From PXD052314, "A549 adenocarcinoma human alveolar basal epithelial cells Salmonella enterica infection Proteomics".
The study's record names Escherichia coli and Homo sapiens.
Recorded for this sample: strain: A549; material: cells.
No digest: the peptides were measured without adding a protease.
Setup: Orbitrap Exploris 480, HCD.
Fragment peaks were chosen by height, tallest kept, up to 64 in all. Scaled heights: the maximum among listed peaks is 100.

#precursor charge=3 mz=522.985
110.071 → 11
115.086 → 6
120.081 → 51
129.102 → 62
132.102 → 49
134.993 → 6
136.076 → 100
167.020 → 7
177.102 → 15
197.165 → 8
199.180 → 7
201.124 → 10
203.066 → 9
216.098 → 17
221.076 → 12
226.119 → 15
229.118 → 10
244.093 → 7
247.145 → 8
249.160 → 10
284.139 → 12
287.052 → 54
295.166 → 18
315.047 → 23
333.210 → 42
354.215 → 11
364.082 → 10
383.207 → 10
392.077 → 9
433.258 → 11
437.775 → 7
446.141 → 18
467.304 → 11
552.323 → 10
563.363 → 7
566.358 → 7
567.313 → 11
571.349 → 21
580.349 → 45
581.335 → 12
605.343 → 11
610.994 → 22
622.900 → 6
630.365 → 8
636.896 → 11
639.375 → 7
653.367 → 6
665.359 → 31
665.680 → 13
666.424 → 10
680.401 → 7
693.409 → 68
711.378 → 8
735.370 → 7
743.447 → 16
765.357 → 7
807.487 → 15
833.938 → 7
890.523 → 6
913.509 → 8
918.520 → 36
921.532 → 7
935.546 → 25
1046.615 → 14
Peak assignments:
y(1) +L: 132.102
y(2) +Y: 295.166
y(7)^2: 437.775
b(3) +LYR: 433.258
b(5) +FL: 693.409
b(7) +PQ: 918.520
b(8) +K: 1046.615
b(9)^2 +I: 580.349
b(10)^2 +I: 636.896
b(9)-H2O^2: 571.349
a(2): 249.160
a(7): 890.523
internal PQK: 354.215
internal PQKIIY: 743.447
F immonium: 120.081
Y immonium: 136.076
Call: LYRFLPQKIIYL
Confidence: 99%
Also possible: n/a
Molecular formula: C79H123N17O16
Share of listed intensity explained: 42%
Bond coverage: 7 of 11
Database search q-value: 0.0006
Precursor neutral mass: 1565.933 Da
Order taken from the database: L1-R3, F4-L5, P6-Q7